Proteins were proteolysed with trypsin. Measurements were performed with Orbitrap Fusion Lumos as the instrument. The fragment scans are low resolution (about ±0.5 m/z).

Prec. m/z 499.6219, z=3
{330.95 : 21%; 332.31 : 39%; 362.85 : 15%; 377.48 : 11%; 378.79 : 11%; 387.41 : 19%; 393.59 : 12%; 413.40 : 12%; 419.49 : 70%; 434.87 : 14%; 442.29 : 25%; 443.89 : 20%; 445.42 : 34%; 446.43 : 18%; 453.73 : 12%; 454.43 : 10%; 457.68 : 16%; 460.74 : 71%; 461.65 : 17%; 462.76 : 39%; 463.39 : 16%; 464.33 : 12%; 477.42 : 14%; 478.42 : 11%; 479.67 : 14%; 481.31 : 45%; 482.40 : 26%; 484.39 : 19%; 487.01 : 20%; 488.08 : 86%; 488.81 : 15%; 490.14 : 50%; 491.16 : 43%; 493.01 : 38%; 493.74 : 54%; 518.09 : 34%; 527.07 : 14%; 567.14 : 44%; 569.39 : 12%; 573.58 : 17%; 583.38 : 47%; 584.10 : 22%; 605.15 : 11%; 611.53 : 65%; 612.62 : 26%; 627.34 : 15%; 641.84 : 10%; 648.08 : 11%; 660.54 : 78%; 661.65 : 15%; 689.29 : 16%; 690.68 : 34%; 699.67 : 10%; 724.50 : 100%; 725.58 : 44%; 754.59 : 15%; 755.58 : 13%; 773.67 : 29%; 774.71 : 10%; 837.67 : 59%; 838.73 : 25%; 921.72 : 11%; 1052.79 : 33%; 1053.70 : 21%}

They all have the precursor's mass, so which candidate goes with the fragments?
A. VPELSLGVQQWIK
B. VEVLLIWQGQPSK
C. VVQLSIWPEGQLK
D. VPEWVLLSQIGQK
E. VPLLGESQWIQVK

The answer is D.

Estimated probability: 0.99
Peaks accounted for:
330.95	y(6)++
332.31	y(3)
362.85	b(6)++
387.41	y(7)++
419.49	b(7)++
443.89	y(8)++
445.42	y(4)
462.76	b(8)++
484.39	a(4) or y(9)-H2O++
518.09	b(9)-H2O++
527.07	b(9)++
573.58	y(5)
583.38	b(10)++
611.53	b(5)
612.62	b(5) M+1
660.54	y(6)
661.65	y(6) M+1
699.67	y(12)++
724.50	b(6)
725.58	b(6) M+1
773.67	y(7)
774.71	y(7) M+1
837.67	b(7)
838.73	b(7) M+1
1052.79	b(9)
1053.70	b(9) M+1